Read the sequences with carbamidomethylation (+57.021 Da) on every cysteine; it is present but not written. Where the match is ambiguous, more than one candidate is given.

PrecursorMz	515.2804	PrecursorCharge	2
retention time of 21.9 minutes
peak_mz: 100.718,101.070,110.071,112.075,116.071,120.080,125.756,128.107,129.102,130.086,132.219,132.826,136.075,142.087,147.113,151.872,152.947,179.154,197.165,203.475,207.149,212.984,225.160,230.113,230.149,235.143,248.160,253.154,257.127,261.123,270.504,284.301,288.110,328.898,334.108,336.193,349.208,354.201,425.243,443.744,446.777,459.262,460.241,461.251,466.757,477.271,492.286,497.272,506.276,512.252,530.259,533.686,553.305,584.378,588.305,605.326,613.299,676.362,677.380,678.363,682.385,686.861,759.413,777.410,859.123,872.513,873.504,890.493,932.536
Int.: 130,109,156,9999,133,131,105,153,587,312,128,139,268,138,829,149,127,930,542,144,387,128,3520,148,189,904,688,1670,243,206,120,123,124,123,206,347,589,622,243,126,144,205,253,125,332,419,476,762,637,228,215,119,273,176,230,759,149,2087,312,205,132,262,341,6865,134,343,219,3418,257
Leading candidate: (+42.01)-PLTAQQTTK
Est. probability: 0.99
Mods: acetylation on the N-terminus; Elemental formula: C44H76N12O16; Calculated monoisotopic mass: 1028.5502 Da; Bond coverage: 8 of 8; Protein match: Fibronectin (FN1, P02751); Location: 988-996; Protein's organism: Homo sapiens; Neutral mass: 1028.546 Da
Labelled peaks: 101.07 Imm-Q, 112.08 a1, 129.10 y1-H2O, 130.09 y1-NH3, 147.11 y1, 225.16 a2, 230.11 internal QT, 230.15 y2-H2O, 235.14 b2-H2O, 248.16 y2, 253.15 b2, 336.19 b3-H2O, 349.21 y3, 354.20 b3, 425.24 b4, 460.24 y4-NH3, 477.27 y4, 506.28 precursor-H2O++, 605.33 y5, 676.36 y6, 777.41 y7, 890.49 y8

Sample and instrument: The biological material was derived from Homo sapiens. Proteins were cut into peptides with trypsin. Spectra were acquired by HCD fragmentation.